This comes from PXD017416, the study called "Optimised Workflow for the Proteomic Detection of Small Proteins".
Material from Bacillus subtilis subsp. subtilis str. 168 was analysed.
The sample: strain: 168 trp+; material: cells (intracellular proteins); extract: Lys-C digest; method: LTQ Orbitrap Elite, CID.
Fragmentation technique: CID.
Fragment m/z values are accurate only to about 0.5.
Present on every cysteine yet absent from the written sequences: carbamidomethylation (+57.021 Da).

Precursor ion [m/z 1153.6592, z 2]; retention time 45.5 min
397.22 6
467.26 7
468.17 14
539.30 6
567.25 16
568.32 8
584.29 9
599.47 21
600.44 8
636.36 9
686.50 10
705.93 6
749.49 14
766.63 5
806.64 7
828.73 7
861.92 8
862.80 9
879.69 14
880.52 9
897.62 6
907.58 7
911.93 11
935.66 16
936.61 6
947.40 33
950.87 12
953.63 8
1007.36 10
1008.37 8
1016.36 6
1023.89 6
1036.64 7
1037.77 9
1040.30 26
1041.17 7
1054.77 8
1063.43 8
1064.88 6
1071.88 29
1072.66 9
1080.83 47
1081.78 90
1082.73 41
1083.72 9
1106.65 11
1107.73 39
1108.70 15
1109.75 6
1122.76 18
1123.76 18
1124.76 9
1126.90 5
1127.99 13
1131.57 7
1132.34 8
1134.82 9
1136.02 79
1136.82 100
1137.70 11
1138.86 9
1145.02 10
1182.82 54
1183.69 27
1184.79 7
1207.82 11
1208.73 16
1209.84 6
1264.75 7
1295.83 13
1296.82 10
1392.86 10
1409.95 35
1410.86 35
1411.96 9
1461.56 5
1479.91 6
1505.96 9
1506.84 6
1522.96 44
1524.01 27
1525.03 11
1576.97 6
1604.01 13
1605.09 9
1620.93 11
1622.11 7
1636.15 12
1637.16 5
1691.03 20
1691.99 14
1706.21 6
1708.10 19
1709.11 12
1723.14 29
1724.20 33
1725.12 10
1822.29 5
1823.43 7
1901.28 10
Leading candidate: QVGEAVSILNLTPRAASPIIEK
Chance of being right: 0.99
Molecular formula: C102H176N28O32 | Matched intensity: 60% | From protein: Large ribosomal subunit protein uL22 (rplV, P42060) | Residues: 28-49 | Protein's organism: Bacillus subtilis
Marked peaks: 397.22 = b4-NH3; 467.26 = b5-H2O; 584.29 = b6; 599.47 = y5; 600.44 = y5 isotope; 686.50 = y6; 828.73 = y8; 879.69 = b9-H2O; 897.62 = b9; 911.93 = y17(2+); 947.40 = y18(2+); 1016.36 = b20(2+); 1040.30 = y20(2+); 1064.88 = y10-NH3; 1080.83 = b21(2+) or y21-H2O(2+); 1081.78 = y10; 1082.73 = y10 isotope; 1106.65 = b11-H2O; 1107.73 = b11-NH3; 1108.70 = b11-NH3 isotope; 1124.76 = b11; 1145.02 = parent-H2O(2+); 1182.82 = y11; 1183.69 = y11 isotope; 1207.82 = b12-H2O; 1208.73 = b12-NH3; 1209.84 = b12-NH3 isotope; 1295.83 = y12; 1296.82 = y12 isotope; 1392.86 = y13-NH3; 1409.95 = y13; 1410.86 = y13 isotope; 1505.96 = y14-NH3; 1506.84 = y14-NH3 isotope; 1522.96 = y14; 1524.01 = y14 isotope; 1604.01 = b16-NH3; 1605.09 = b16-NH3 isotope; 1620.93 = b16; 1622.11 = b16 isotope; 1636.15 = y15; 1637.16 = y15 isotope; 1691.03 = b17-NH3; 1691.99 = b17-NH3 isotope; 1706.21 = y16-NH3; 1708.10 = b17; 1709.11 = b17 isotope; 1723.14 = y16; 1724.20 = y16 isotope; 1822.29 = y17; 1823.43 = y17 isotope